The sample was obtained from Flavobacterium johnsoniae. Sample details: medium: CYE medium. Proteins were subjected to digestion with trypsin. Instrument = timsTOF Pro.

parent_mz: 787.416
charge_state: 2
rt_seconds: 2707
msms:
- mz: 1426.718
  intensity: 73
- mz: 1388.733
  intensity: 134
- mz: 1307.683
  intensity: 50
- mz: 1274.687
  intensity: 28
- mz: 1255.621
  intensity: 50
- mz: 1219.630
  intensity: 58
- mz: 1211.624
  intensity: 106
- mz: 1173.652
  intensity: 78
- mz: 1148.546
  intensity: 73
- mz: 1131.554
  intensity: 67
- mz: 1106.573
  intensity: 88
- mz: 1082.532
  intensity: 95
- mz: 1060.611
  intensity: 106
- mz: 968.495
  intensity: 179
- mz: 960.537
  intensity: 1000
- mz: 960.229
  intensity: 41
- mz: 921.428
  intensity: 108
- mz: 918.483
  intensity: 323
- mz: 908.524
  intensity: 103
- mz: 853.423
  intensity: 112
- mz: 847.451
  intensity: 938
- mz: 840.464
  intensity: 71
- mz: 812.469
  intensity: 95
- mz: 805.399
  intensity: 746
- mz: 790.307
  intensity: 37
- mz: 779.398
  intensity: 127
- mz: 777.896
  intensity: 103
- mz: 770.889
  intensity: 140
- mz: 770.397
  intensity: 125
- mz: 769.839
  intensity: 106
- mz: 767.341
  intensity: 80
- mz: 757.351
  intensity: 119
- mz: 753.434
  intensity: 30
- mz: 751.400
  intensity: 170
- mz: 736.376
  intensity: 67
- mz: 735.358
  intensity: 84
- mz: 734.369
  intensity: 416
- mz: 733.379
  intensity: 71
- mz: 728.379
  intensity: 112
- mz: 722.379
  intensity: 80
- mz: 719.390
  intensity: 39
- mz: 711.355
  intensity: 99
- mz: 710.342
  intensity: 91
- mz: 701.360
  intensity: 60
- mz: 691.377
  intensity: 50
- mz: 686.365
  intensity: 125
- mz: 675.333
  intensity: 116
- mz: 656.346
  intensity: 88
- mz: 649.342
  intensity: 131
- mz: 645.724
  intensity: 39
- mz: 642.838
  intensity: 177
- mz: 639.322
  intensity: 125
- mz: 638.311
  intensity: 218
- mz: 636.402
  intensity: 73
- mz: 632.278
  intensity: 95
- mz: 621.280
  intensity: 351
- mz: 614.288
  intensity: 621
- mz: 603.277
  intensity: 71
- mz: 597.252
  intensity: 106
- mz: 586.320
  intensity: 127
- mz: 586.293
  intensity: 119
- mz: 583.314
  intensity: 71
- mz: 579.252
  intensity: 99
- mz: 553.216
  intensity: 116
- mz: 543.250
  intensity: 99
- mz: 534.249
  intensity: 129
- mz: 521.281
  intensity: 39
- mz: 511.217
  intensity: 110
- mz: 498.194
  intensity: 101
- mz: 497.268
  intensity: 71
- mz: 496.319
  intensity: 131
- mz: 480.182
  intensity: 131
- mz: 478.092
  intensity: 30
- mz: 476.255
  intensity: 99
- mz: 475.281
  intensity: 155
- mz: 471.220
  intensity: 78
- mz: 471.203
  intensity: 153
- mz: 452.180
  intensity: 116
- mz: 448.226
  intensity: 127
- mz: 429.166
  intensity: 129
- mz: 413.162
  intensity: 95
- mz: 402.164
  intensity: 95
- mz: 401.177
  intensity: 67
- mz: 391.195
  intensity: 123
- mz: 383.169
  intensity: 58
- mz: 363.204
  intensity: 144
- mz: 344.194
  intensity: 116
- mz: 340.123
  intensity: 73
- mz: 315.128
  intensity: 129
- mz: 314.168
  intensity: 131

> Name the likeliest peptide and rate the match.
{"NANTNVIILSSNGEK": "99%"}

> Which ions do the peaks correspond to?
383.169 → b4-18
401.177 → b4
498.194 → b5-17
534.249 → y5
586.293 → a6
597.252 → b6-17
603.277 → y6-18
614.288 → b6
621.280 → y6
686.365 → y13-17^2+
710.342 → b7-17
734.369 → y7
840.464 → b8
847.451 → y8
960.537 → y9
1173.652 → y11
1274.687 → y12
1388.733 → y13

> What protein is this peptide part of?
Protein involved in gliding motility SprC (SAMN05444388_108160, A0A1M5RIS8), residues 425 to 439.

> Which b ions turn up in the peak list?
b4, b6 and b8.

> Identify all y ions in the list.
y5, y6, y7, y8, y9, y11, y12 and y13.

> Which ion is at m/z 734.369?
The identity of the m/z 734.369 peak is y7: the last 7 residues (LSSNGEK), charge 1+.